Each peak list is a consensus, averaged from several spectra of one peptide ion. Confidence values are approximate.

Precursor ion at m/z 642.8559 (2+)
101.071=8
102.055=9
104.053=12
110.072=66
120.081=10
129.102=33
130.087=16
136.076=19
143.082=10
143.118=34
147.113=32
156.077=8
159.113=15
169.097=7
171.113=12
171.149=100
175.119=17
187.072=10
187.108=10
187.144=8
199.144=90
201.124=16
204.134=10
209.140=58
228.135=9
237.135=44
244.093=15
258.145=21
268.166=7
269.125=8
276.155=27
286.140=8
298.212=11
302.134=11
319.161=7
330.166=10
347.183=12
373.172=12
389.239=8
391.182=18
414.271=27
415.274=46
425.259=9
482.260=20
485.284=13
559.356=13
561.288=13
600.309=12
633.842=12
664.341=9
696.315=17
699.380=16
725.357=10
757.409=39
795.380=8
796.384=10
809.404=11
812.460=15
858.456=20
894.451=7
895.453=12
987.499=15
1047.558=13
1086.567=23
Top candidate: VVVETPVGLN[+0.9840]EK (99%)
Formula: C57H97N13O20
Backbone bonds with an ion: 8 of 11
Residues the ladder does not order: P6-V7, G8-L9
Assigned peaks:
- E immonium, 102.055
- y1-H2O, 129.102
- y1-NH3, 130.087
- y1, 147.113
- a2, 171.149
- b2, 199.144
- y2-H2O, 258.145
- y2, 276.155
- internal GLN[+0.9840], 286.140
- b3, 298.212
- internal VET, 330.166
- y3-H2O, 373.172
- y3, 391.182
- internal PVGLN[+0.9840], 482.260
- y5, 561.288
- y7, 757.409
- y8, 858.456
- y9, 987.499
- y10, 1086.567

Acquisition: Derived from Escherichia coli. Note that fragmentation was by HCD.